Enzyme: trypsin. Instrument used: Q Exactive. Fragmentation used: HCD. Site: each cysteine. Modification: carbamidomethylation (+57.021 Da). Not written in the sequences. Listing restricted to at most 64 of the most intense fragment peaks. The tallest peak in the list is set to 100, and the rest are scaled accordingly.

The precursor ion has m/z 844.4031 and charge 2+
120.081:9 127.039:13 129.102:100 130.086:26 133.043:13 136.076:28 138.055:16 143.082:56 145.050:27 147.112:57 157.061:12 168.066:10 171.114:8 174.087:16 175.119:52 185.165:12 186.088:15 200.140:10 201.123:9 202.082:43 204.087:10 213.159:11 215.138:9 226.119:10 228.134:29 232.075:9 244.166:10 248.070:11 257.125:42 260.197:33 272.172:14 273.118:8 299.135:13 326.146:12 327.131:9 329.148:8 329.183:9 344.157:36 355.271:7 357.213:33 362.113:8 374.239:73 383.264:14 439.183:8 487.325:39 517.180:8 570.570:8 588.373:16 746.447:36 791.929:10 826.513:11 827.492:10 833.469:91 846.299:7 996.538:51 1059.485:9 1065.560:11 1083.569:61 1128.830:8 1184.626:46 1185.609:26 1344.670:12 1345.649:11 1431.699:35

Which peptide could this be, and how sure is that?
{"AANSCTSYSGTTLNLK": 0.99}

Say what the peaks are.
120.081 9 ?
127.039 13 ?
129.102 100 y1-18
130.086 26 y1-17
133.043 13 immonium C(cam)
136.076 28 immonium Y
138.055 16 ?
143.082 56 b2
145.050 27 ?
147.112 57 y1
157.061 12 ?
168.066 10 ?
171.114 8 ?
174.087 16 NS-28 internal
175.119 52 ?
185.165 12 ?
186.088 15 AN internal
200.140 10 LN-28 internal
201.123 9 ?
202.082 43 NS internal
204.087 10 ?
213.159 11 ?
215.138 9 TL internal
226.119 10 ?
228.134 29 LN internal
232.075 9 ?
244.166 10 ?
248.070 11 SC internal
257.125 42 b3
260.197 33 y2
272.172 14 ?
273.118 8 ANS internal
299.135 13 ?
326.146 12 b4-18
327.131 9 b4-17
329.148 8 ?
329.183 9 TLN internal
344.157 36 b4
355.271 7 ?
357.213 33 y3-17
362.113 8 NSC internal
374.239 73 y3
383.264 14 ?
439.183 8 TSYS internal
487.325 39 y4
517.180 8 ?
570.570 8 ?
588.373 16 y5
746.447 36 y7
791.929 10 ?
826.513 11 ?
827.492 10 ?
833.469 91 y8
846.299 7 ?
996.538 51 y9
1059.485 9 ?
1065.560 11 y10-18
1083.569 61 y10
1128.830 8 ?
1184.626 46 y11
1185.609 26 ?
1344.670 12 ?
1345.649 11 ?
1431.699 35 ?

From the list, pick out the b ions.
b2, b3 and b4.